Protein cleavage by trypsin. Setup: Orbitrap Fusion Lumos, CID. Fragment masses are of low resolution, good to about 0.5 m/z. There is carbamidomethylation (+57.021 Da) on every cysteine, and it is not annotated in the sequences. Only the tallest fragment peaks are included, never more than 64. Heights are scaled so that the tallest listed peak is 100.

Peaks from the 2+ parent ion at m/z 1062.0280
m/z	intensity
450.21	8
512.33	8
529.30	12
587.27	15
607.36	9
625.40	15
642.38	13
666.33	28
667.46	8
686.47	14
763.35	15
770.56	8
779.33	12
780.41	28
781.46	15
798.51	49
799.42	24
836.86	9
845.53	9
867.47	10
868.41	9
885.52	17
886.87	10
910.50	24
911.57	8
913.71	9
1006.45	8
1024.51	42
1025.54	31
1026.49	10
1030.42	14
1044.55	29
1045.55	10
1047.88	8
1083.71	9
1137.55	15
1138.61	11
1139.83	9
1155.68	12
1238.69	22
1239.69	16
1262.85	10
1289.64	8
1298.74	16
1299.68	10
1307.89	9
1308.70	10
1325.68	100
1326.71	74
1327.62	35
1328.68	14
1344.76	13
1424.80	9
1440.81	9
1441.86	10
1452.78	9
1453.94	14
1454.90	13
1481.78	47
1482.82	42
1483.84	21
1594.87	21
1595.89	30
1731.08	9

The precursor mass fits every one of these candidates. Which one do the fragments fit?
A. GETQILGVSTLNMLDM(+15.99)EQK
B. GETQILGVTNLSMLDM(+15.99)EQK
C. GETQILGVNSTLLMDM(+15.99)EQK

Candidate A: GETQILGVSTLNMLDM(+15.99)EQK.

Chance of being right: 0.99
Annotation:
ion	m/z
y5	666.33
y6	779.33
y7	910.50
y8	1024.51
y9	1137.55
y10	1238.69
y11	1325.68
y12	1424.80
y13	1481.78
y14	1594.87
b5	529.30
b6	642.38
b8	798.51
b9	885.52
b13	1344.76
y8-H2O	1006.45
b5-NH3	512.33
b6-NH3	625.40
b8-H2O	780.41
b9-H2O	867.47
b14-NH3	1440.81
a8	770.56
y5 isotope	667.46
b8 isotope	799.42
y7 isotope	911.57
y8 isotope	1025.54
y9 isotope	1138.61
y10 isotope	1239.69
y11 isotope	1326.71
y13 isotope	1482.82